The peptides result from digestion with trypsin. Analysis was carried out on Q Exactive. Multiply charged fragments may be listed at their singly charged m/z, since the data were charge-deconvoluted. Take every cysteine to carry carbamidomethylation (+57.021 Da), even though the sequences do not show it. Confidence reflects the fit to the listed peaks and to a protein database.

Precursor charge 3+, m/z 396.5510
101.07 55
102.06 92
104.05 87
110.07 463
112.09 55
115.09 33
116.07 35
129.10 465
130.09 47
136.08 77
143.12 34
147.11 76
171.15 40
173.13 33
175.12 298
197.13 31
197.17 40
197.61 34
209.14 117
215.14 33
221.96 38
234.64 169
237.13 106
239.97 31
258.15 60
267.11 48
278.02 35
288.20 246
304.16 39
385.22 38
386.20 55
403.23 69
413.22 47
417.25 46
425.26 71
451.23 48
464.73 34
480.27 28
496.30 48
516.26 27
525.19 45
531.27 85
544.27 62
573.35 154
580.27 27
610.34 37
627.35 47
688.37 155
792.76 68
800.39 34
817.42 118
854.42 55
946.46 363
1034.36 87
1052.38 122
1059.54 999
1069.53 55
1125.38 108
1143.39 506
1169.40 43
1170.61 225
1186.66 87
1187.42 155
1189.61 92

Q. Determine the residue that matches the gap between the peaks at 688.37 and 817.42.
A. For a gap of 129.05, the match is glutamate (E), with residue mass 129.04.

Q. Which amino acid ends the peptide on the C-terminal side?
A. Arginine, R.

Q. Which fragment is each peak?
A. 175.12 is y1, 304.16 is y2, 417.25 is y3, 573.35 is y4, 688.37 is y5, 817.42 is y6, 946.46 is y7, 1059.54 is y8, 386.20 is b6^2+, 800.39 is y6-NH3, 464.73 is y7-H2O^2+, 385.22 is internal DRI, 102.06 is immonium E, 112.09 is immonium R-NH3

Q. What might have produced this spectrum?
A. KLEEDRIER - 98%

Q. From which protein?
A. Uncharacterized protein (Tb06.4M18.80, Q584V7), residues 131 to 139.

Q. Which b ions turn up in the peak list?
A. b6.

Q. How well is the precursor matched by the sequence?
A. Expected m/z 396.5508; deviation +0.5 ppm.

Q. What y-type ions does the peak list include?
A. y1, y2, y3, y4, y5, y6, y7 and y8.